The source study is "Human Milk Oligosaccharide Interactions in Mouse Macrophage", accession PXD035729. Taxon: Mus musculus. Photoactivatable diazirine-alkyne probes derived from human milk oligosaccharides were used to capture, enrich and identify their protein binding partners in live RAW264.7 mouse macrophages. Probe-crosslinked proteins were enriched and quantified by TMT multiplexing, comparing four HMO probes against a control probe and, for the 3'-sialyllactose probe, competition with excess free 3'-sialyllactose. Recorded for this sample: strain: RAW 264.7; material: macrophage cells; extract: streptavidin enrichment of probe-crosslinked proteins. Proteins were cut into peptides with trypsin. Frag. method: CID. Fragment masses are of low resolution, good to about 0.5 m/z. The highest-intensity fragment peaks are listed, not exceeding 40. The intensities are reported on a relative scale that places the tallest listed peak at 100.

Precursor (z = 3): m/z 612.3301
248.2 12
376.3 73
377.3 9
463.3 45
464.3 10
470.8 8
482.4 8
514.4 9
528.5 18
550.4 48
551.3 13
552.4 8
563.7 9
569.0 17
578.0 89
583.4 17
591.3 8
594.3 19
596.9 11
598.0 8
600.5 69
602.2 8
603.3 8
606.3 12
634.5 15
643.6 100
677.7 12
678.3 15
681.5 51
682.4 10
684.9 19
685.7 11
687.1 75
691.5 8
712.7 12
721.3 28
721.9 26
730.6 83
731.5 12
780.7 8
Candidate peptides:
1. K(+229.16)AYGGAYDVMSSK(+229.16), 75%
2. (+229.16)-KAYGGAYDVMSSK(+229.16), 15%
The peaks do not settle the modification site.
Protein match: Propionyl-CoA carboxylase beta chain, mitochondrial (Pccb, Q99MN9)
Protein positions: 435-447
Organism: Mus musculus
Peaks accounted for, assuming the first: 376.3: y1; 377.3: y1+i; 463.3: y2; 464.3: y2+i; 470.8: b7(2+); 528.5: b8(2+); 550.4: y3; 551.3: y3+i; 569.0: b9-H2O(2+); 578.0: b9(2+); 594.3: y9(2+); 634.5: b10-H2O(2+); 643.6: b10(2+); 681.5: y4; 682.4: y4+i; 687.1: b11(2+); 730.6: b12(2+); 780.7: y5